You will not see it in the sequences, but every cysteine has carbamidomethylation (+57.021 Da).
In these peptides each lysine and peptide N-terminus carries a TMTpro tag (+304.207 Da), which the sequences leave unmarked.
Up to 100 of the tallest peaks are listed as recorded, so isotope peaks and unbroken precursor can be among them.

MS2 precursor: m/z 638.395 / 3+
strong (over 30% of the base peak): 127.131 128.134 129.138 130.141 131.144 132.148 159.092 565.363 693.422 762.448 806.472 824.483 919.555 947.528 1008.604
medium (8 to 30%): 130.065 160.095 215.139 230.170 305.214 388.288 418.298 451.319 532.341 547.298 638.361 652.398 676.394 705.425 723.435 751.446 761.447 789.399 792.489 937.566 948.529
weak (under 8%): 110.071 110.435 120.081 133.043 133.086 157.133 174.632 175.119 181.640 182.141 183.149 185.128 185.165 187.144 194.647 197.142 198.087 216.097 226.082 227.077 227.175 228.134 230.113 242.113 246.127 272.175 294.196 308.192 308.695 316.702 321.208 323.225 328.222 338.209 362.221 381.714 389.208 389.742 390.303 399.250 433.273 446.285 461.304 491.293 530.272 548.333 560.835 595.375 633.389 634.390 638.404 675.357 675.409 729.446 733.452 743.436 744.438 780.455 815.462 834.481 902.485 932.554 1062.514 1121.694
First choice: LFSATIAIVQNK [near certain, 99%]
Mods: only the fixed ones
Share of listed intensity explained: 68%
Bond coverage: 10 of 11
Precursor neutral mass: 1912.163 Da
Residues whose order the peaks leave open: Q10-N11
Matched peaks:
806.472: b5-H2O
130.141: tag reporter
824.483: b5
128.134: tag reporter
129.138: tag reporter
127.131: tag reporter
565.363: b2
131.144: tag reporter
1008.604: b7
132.148: tag reporter
919.555: b6-H2O
693.422: y3
451.319: y1
723.435: b4
418.298: b1
792.489: y4
676.394: y3-NH3
937.566: b6
305.214: whole tag
705.425: b4-H2O
215.139: int(TI)
652.398: b3
634.390: b3-H2O
120.081: immonium F
228.134: int(VQ)
390.303: a1
675.409: y3-H2O
548.333: y2-NH3
185.128: int(IA)
157.133: int(IA-CO)
1121.694: b8
187.144: int(TI-CO)

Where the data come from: Proteins were subjected to digestion with trypsin. The instrument was Orbitrap Exploris 480. Multiply charged fragments may be listed at their singly charged m/z, since the data were charge-deconvoluted.